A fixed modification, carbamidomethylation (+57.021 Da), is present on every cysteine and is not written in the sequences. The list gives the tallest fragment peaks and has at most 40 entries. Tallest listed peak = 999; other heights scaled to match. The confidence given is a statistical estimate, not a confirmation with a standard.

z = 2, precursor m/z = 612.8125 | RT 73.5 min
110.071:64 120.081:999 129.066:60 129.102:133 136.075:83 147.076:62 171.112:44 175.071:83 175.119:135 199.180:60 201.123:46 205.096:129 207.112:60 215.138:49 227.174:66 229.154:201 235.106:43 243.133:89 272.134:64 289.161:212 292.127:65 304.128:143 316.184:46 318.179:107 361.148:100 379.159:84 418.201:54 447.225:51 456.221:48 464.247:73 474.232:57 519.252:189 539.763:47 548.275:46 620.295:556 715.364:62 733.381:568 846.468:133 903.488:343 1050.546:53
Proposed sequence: SSFGLLTTENR, 99%
Molecular formula: C52H85N15O19
Explained intensity: 83%
Bond coverage: 9 of 10
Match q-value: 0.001
Source protein: Carnitine O-acetyltransferase (DASC09_018930, A0AAV5QIH0)
Position in protein: 223-233
Order not shown by the fragments: none
What each peak is:
m/z 120.081: imm F
m/z 147.076: a2
m/z 171.112: internal-GL
m/z 175.071: b2
m/z 175.119: y1
m/z 199.180: internal-LL-CO
m/z 205.096: internal-FG
m/z 207.112: internal-SF-CO
m/z 215.138: internal-LT
m/z 227.174: internal-LL
m/z 235.106: internal-SF
m/z 272.134: y2-NH3
m/z 289.161: y2
m/z 292.127: internal-SFG
m/z 304.128: b3-H2O
m/z 316.184: internal-LTT
m/z 318.179: internal-FGL
m/z 361.148: b4-H2O
m/z 379.159: b4
m/z 418.201: y3
m/z 474.232: b5-H2O
m/z 519.252: y4
m/z 620.295: y5
m/z 715.364: y6-H2O
m/z 733.381: y6
m/z 846.468: y7
m/z 903.488: y8
m/z 1050.546: y9

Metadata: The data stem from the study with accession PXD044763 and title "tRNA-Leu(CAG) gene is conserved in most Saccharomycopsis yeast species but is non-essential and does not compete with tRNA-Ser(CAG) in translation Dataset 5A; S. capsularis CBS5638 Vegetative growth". The sample comes from Saccharomycopsis capsularis. Sample conditions: strain: CBS5638; material: cells; time: 3 days (vegetative growth); medium: YPD agar. Peptides were produced with trypsin as the protease. These are HCD spectra acquired on Q Exactive.